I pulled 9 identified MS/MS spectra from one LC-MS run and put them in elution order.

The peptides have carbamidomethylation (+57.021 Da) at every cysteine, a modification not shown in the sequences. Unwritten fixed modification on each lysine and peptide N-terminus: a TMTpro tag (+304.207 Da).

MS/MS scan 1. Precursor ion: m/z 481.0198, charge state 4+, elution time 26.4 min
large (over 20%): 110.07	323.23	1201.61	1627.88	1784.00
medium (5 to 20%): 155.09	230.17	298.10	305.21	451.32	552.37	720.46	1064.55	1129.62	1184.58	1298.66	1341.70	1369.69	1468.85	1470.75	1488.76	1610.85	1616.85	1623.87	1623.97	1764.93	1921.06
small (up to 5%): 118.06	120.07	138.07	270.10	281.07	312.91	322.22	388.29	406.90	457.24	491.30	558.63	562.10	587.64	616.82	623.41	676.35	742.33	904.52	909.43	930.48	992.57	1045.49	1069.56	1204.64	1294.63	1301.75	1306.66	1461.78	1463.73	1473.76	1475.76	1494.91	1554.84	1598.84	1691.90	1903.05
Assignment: HCQSLRDPATK
Conf.: 0.99
Assignments: 110.07 (imm H); 1201.61 (b7); 1921.06 (precursor); 720.46 (y4); 451.32 (y1); 1184.58 (b7-NH3); 552.37 (y2); 1341.70 (a9); 1470.75 (b10); 305.21 (whole tag); 1298.66 (b8); 1369.69 (b9); 1461.78 (y10-H2O); 1301.75 (y9-H2O); 457.24 (b9^3+); 623.41 (y3); 676.35 (b9-H2O^2+); 930.48 (b5); 1069.56 (b6-NH3)

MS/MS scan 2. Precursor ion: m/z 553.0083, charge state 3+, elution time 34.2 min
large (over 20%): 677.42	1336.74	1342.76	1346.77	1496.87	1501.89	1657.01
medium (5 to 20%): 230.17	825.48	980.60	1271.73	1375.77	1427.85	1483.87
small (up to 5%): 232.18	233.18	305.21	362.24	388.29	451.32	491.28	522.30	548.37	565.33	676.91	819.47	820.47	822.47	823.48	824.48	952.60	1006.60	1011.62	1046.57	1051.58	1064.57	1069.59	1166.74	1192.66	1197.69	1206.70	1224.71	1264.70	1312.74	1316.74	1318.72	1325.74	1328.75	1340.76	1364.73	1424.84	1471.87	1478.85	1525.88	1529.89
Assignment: GEGKPEK
Conf.: 0.90
Assignments: 1657.01 (precursor); 677.42 (y3); 980.60 (b4); 451.32 (y1); 305.21 (whole tag); 1166.74 (y5); 491.28 (b2); 1206.70 (b6); 952.60 (a4); 362.24 (b1)

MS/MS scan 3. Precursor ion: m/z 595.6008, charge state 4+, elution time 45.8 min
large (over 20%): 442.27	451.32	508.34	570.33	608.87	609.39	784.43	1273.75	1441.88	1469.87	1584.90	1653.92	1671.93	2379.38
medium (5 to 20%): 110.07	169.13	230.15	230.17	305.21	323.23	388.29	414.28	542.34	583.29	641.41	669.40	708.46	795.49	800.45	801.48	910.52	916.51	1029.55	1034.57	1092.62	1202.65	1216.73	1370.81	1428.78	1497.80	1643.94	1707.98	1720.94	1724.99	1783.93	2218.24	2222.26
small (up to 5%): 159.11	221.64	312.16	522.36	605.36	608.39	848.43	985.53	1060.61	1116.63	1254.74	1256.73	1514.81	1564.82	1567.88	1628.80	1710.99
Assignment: HQVDKGPVDSVTGK
Conf.: 0.99
Assignments: 1273.75 (b6); 609.39 (y3); 508.34 (y2); 1653.92 (b10-H2O); 1584.90 (b9); 570.33 (b2); 1671.93 (b10); 442.27 (b1); 784.43 (b4); 1441.88 (a8); 1469.87 (b8); 608.87 (b5^2+); 451.32 (y1); 2379.38 (precursor); 1216.73 (b5); 669.40 (b3); 1370.81 (b7); 110.07 (imm H); 305.21 (whole tag); 910.52 (y6); 1643.94 (a10); 795.49 (y5); 708.46 (y4); 542.34 (a2); 641.41 (a3); 414.28 (a1); 605.36 (internal-DKG); 1567.88 (b9-NH3); 1256.73 (b6-NH3); 312.16 (internal-PVD); 221.64 (b1^2+); 1710.99 (y11)

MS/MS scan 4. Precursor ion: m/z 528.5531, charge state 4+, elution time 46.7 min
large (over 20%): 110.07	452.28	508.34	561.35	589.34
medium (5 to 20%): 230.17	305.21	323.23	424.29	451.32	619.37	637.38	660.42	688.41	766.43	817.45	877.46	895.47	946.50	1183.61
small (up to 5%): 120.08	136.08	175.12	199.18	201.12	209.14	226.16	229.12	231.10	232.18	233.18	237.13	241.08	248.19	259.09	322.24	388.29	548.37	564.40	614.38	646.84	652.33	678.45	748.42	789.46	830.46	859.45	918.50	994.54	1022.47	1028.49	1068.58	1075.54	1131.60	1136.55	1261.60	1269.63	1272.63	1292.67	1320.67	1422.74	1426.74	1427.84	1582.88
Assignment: LIEEENM[+15.9949]LAPSLK
Conf.: 0.90
Assignments: 451.32 (y1); 305.21 (whole tag); 564.40 (y2); 1292.67 (b8); 226.16 (y1^2+)

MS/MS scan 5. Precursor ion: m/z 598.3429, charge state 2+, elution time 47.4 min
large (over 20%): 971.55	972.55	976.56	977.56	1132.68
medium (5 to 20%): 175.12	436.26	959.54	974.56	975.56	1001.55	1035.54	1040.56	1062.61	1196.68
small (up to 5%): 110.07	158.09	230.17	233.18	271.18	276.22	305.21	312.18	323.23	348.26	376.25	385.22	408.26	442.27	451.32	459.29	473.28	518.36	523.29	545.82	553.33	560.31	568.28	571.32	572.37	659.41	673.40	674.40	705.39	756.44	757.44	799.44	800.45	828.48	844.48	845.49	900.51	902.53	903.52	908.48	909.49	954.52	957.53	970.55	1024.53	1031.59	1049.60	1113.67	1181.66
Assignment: AM[+15.9949]LSANIR
Conf.: 0.90
Assignments: 175.12 (y1); 376.25 (b1); 305.21 (whole tag); 659.41 (b4-CH4SO); 348.26 (a1); 473.28 (y4); 523.29 (b2); 844.48 (b6-CH4SO); 271.18 (y2-NH3); 560.31 (y5); 572.37 (b3-CH4SO); 385.22 (y3-NH3); 459.29 (b2-CH4SO); 909.49 (b6 M+1); 673.40 (y6); 756.44 (y7-CH4SO); 908.48 (b6); 158.09 (y1-NH3); 705.39 (b4-H2O)

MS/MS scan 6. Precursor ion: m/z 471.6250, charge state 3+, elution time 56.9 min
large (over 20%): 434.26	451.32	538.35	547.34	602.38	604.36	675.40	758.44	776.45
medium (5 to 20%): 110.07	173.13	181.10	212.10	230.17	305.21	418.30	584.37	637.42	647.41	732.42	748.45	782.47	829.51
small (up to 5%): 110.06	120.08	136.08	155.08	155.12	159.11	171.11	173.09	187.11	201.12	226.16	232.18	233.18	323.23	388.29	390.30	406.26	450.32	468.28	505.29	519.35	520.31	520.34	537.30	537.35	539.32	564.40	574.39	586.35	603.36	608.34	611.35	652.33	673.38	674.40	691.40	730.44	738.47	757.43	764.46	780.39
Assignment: ELGATVSK
Conf.: 0.99
Assignments: 538.35 (y2); 604.36 (b3); 758.44 (b5-H2O); 675.40 (b4); 451.32 (y1); 776.45 (b5); 434.26 (b1); 547.34 (b2); 173.13 (internal-TV-CO); 637.42 (y3); 647.41 (a4); 305.21 (whole tag); 748.45 (a5); 406.26 (a1); 155.08 (internal-AT-H2O); 520.34 (y2-H2O); 586.35 (b3-H2O); 738.47 (y4); 201.12 (internal-TV); 519.35 (a2); 171.11 (internal-LG); 173.09 (internal-AT); 187.11 (internal-VS); 159.11 (internal-VS-CO)

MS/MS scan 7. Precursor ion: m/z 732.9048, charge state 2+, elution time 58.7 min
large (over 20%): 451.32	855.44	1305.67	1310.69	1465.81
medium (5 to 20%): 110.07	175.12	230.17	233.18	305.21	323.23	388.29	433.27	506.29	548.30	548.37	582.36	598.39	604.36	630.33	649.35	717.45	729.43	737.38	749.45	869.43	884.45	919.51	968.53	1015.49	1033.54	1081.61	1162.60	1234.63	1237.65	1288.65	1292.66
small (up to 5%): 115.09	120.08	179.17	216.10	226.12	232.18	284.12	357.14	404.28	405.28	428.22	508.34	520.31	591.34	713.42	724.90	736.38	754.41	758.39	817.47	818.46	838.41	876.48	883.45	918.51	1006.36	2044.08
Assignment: QDTSFMK
Conf.: 0.90
Assignments: 451.32 (y1); 305.21 (whole tag); 548.30 (b2); 433.27 (b1); 582.36 (y2); 729.43 (y3); 649.35 (b3); 405.28 (a1); 883.45 (b5); 736.38 (b4); 520.31 (a2); 120.08 (imm F)

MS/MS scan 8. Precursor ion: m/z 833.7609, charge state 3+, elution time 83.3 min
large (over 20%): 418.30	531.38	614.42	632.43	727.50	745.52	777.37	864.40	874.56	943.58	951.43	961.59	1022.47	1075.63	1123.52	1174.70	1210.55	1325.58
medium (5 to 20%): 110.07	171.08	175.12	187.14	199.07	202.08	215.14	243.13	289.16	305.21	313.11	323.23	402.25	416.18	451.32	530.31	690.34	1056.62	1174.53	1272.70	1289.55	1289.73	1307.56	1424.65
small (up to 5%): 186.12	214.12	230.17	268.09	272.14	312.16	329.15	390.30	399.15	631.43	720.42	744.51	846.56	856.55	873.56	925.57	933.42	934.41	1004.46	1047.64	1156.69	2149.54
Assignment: ILTLESNVDSTASSSCQINR
Conf.: 0.99
Assignments: 951.43 (y8); 874.56 (b5); 745.52 (b4); 632.43 (b3); 1325.58 (y12); 1022.47 (y9); 864.40 (y7); 1075.63 (b7); 1210.55 (y11); 1174.70 (b8); 727.50 (b4-H2O); 614.42 (b3-H2O); 961.59 (b6); 943.58 (b6-H2O); 531.38 (b2); 777.37 (y6); 1123.52 (y10); 418.30 (b1); 690.34 (y5); 289.16 (y2); 1307.56 (y12-H2O); 202.08 (internal-SN); 175.12 (y1); 1289.73 (b9); 243.13 (internal-LE); 402.25 (y3); 215.14 (internal-LT); 530.31 (y4); 1424.65 (y13); 416.18 (internal-SNVD); 1272.70 (b9-NH3); 305.21 (whole tag); 187.14 (internal-LT-CO); 186.12 (internal-NV-CO); 1047.64 (a7); 272.14 (y2-NH3); 390.30 (a1); 846.56 (a5); 933.42 (y8-H2O); 1156.69 (b8-H2O); 856.55 (b5-H2O); 214.12 (internal-NV); 1004.46 (y9-H2O); 329.15 (internal-NVD)

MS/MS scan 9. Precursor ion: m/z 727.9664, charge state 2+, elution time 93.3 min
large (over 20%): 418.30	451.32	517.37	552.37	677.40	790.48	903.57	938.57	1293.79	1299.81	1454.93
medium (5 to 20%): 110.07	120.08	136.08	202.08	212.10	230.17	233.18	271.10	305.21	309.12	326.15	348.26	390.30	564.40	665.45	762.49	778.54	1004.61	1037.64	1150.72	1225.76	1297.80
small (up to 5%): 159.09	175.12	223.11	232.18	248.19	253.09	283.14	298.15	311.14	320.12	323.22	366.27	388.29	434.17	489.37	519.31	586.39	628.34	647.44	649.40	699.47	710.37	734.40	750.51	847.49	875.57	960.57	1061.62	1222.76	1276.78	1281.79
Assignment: LVCLLTK
Conf.: 0.99
Assignments: 1454.93 (precursor); 418.30 (b1); 790.48 (b4); 451.32 (y1); 903.57 (b5); 552.37 (y2); 517.37 (b2); 677.40 (b3); 938.57 (y5); 665.45 (y3); 1037.64 (y6); 305.21 (whole tag); 390.30 (a1); 1004.61 (b6); 778.54 (y4); 762.49 (a4); 649.40 (a3); 647.44 (y3-H2O); 875.57 (a5); 489.37 (a2)
Likely interfering peptide: VDQSILTGESVSVIK/3 at m/z 728.43, with 519.31 (b2); 564.40 (y2); 734.40 (b4); 750.51 (y4); 847.49 (b5); 960.57 (b6); 1061.62 (b7)

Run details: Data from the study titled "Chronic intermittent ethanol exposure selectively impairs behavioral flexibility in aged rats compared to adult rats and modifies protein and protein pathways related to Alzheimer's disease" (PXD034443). Source species: Rattus norvegicus. Protease for the digest: trypsin. These spectra were measured on Q Exactive HF.